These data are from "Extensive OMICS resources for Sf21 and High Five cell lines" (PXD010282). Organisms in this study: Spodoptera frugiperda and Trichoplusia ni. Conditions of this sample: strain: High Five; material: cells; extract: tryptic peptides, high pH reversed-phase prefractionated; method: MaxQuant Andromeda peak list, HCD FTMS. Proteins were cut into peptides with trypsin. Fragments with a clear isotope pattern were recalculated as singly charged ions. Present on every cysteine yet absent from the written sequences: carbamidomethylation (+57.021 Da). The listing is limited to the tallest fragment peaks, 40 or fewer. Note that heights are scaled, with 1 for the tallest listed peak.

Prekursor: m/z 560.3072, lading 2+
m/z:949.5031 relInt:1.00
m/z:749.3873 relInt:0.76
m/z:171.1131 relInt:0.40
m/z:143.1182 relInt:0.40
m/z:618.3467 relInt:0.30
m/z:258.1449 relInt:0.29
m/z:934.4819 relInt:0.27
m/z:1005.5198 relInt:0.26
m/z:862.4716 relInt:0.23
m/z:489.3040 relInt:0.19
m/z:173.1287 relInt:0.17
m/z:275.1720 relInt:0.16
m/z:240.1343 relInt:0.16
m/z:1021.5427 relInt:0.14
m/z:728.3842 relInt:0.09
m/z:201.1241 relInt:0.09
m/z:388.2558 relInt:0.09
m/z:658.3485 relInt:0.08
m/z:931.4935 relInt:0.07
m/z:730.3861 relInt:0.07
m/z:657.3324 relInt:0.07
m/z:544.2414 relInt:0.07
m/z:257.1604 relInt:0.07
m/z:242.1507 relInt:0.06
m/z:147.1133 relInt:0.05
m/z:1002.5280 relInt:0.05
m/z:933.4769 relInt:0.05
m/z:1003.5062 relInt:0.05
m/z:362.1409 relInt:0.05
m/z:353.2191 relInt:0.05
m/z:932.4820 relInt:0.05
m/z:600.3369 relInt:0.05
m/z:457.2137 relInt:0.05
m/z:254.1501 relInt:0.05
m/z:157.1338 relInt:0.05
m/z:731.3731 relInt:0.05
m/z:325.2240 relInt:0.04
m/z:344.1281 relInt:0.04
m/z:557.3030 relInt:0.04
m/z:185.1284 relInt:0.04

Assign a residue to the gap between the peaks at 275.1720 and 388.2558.
That is a gap of 113.0838, so it matches leucine or isoleucine (L/I) (residue mass 113.0841).

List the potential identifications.
VASLMETIQK
Certainty: 99%

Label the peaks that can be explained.
143.1182 [a(2)], 147.1133 [y(1)], 171.1131 [b(2)], 173.1287 [internal SL-28], 201.1241 [internal SL], 240.1343 [b(3)-18], 242.1507 [internal IQ], 257.1604 [y(2)-18], 258.1449 [b(3)], 275.1720 [y(2)], 344.1281 [internal MET-18], 353.2191 [b(4)-18], 362.1409 [internal MET], 388.2558 [y(3)], 489.3040 [y(4)], 600.3369 [y(5)-18], 618.3467 [y(5)], 731.3731 [y(6)-18], 749.3873 [y(6)], 862.4716 [y(7)], 931.4935 [y(8)-18], 932.4820 [y(8)-17], 949.5031 [y(8)], 1002.5280 [y(9)-18], 1003.5062 [y(9)-17]

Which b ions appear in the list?
b2 and b3.

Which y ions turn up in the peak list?
y1, y2, y3, y4, y5, y6, y7 and y8.

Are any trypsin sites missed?
No missed cleavages.

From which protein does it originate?
Sulfiredoxin (LOC113494613, A0A7E5VKN7, Trichoplusia ni), residues 52 to 61.